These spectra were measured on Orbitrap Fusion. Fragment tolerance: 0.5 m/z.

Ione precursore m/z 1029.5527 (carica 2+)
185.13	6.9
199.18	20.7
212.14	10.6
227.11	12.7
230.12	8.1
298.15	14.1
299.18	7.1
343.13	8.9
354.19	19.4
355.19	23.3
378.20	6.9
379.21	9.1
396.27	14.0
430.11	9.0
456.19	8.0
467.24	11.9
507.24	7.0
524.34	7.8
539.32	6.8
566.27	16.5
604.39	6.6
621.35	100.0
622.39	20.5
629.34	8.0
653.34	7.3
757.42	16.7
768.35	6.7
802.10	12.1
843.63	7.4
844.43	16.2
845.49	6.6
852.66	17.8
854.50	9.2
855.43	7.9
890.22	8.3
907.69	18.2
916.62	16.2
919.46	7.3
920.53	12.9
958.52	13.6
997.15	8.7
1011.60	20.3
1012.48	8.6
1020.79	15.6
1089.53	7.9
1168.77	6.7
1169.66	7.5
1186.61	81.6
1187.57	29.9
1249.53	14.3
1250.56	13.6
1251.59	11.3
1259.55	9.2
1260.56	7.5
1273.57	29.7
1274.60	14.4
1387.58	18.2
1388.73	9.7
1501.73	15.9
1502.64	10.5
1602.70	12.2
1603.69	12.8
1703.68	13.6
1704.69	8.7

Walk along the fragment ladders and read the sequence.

The precursor ion at m/z 1029.5527 carries charge 2+, so its neutral mass is 2057.091 Da.

y series from the C-terminal end, starting value H2O + H+ (19.018):
y(n) 396.27: +377.25 = an unresolved gap
y(n) 524.34: +128.07 = K/Q
y(n) 621.35: +97.01 = P
y(n) 757.42: +136.07 = an unresolved gap
y(n) 844.43: +87.01 = S
y(n) 958.52: +114.09 = N
y(n) 1089.53: +131.01 = M
y(n) 1186.61: +97.08 = P
y(n) 1273.57: +86.96 = S
y(n) 1387.58: +114.01 = N
y(n) 1501.73: +114.15 = N
y(n) 1602.70: +100.97 = T
y(n) 1703.68: +100.98 = T
From: last y ion; to: whole peptide (MH+); difference: 354.42 = an unresolved gap

b series | from N-terminus | start H+ (1.007):
b2 227.11: +226.10 = perhaps E + P, or L/I + L/I (order unknown)
b3 355.19: +128.08 = K/Q
b4 456.19: +101.00 = T

Combined: <226.10>(K/Q)TTNNSPMNS<136.07>P(K/Q)<377.25>. These steps give only the mass of each gap.

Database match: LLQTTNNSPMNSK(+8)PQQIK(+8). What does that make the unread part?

Gap 226.10 -> LL (226.168)
Gap 136.07 -> K(+8) (136.109)
Gap 377.25 -> QIK(+8) (377.252)
Its calculated mass is 2057.091 Da, and the precursor gives 2057.091.

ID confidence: 0.99
Annotated peaks: 396.27 (y3), 524.34 (y4), 621.35 (y5), 757.42 (y6), 844.43 (y7), 958.52 (y8), 1089.53 (y9), 1186.61 (y10), 1273.57 (y11), 1387.58 (y12), 1501.73 (y13), 1602.70 (y14), 802.10 (y14 2+), 1703.68 (y15), 852.66 (y15 2+), 916.62 (y16 2+), 227.11 (b2), 355.19 (b3), 456.19 (b4), 378.20 (y3-H2O), 379.21 (y3-NH3), 507.24 (y4-NH3), 604.39 (y5-NH3), 1168.77 (y10-H2O), 1169.66 (y10-NH3), 843.63 (y15-H2O 2+), 539.32 (b5-H2O), 653.34 (b6-H2O), 768.35 (b7-NH3), 854.50 (b8-H2O), 199.18 (a2), 1020.79 (precursor-H2O 2+), 622.39 (y5 iso1), 845.49 (y7 iso1), 1187.57 (y10 iso1), 1274.60 (y11 iso1), 1388.73 (y12 iso1), 1502.64 (y13 iso1), 1603.69 (y14 iso1), 1704.69 (y15 iso1)